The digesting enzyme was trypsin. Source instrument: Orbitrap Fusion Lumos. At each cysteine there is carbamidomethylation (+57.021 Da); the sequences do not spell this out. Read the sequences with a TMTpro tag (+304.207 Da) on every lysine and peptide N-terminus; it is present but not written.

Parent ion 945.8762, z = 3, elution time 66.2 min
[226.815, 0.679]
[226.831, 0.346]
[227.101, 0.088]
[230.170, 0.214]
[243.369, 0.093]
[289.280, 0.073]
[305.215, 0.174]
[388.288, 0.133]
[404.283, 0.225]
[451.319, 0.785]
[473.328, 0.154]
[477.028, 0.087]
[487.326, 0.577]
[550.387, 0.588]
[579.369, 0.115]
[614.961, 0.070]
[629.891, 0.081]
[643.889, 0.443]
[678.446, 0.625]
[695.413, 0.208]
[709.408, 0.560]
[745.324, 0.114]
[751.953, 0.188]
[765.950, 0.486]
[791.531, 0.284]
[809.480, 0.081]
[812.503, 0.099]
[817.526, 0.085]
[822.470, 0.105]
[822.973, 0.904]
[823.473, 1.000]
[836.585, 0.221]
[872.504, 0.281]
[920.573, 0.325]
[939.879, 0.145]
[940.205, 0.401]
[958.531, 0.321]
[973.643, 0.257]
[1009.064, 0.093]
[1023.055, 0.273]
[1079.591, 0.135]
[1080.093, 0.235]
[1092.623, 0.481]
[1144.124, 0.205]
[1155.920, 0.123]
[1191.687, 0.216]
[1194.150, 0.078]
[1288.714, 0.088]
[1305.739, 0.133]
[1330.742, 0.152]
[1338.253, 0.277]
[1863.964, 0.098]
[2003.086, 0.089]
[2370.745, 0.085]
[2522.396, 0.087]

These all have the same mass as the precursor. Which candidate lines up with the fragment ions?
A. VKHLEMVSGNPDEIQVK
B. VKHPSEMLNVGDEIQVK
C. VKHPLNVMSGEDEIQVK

Choice B (VKHPSEMLNVGDEIQVK).

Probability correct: 0.99
Explained peaks: b9 2+ isotope at 823.473, b9 2+ at 822.973, y1 at 451.319, y3 at 678.446, y2 at 550.387, b3 2+ at 487.326, b7 2+ at 709.408, b8 2+ at 765.950, y7 at 1092.623, b6 2+ at 643.889, prec-NH3 3+ at 940.205, y5 at 920.573, b12 2+ at 958.531, y4 at 791.531, b10 2+ at 872.504, b13 2+ at 1023.055, b3 at 973.643, b14 2+ isotope at 1080.093, b1 at 404.283, b2 at 836.585, y8 at 1191.687, intact tag at 305.215, prec-H2O 3+ at 939.879, b14 2+ at 1079.591, y9 at 1305.739, b5 2+ at 579.369, y9-NH3 at 1288.714